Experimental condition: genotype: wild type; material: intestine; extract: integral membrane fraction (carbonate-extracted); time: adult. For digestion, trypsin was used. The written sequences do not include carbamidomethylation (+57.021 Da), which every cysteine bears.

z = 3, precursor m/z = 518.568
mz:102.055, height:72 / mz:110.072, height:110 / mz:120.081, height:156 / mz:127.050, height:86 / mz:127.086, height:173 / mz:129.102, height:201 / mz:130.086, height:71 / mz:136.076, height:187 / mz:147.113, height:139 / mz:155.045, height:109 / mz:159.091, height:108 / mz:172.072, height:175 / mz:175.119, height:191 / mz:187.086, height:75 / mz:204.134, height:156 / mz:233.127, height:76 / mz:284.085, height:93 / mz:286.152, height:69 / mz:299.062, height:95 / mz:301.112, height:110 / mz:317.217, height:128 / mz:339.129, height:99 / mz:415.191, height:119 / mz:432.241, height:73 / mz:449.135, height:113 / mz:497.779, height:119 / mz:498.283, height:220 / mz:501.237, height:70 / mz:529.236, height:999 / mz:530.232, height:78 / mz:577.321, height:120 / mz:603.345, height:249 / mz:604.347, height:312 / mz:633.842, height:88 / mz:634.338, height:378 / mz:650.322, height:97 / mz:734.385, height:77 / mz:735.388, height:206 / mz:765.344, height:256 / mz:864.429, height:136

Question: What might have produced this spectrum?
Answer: REENPYDSMDIGK 99%

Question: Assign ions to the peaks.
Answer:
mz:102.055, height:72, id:Imm-E / mz:110.072, height:110, id:none / mz:120.081, height:156, id:none / mz:127.050, height:86, id:none / mz:127.086, height:173, id:none / mz:129.102, height:201, id:y1-H2O / mz:130.086, height:71, id:y1-NH3 / mz:136.076, height:187, id:Imm-Y / mz:147.113, height:139, id:y1 / mz:155.045, height:109, id:none / mz:159.091, height:108, id:none / mz:172.072, height:175, id:none / mz:175.119, height:191, id:none / mz:187.086, height:75, id:none / mz:204.134, height:156, id:y2 / mz:233.127, height:76, id:none / mz:284.085, height:93, id:none / mz:286.152, height:69, id:b2 / mz:299.062, height:95, id:none / mz:301.112, height:110, id:none / mz:317.217, height:128, id:y3 / mz:339.129, height:99, id:none / mz:415.191, height:119, id:b3 / mz:432.241, height:73, id:y4 / mz:449.135, height:113, id:internal-DSMD / mz:497.779, height:119, id:none / mz:498.283, height:220, id:none / mz:501.237, height:70, id:a4 / mz:529.236, height:999, id:b4 / mz:530.232, height:78, id:none / mz:577.321, height:120, id:none / mz:603.345, height:249, id:none / mz:604.347, height:312, id:none / mz:633.842, height:88, id:none / mz:634.338, height:378, id:none / mz:650.322, height:97, id:y6 / mz:734.385, height:77, id:none / mz:735.388, height:206, id:none / mz:765.344, height:256, id:y7 / mz:864.429, height:136, id:none

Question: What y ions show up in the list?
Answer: y1, y2, y3, y4, y6 and y7.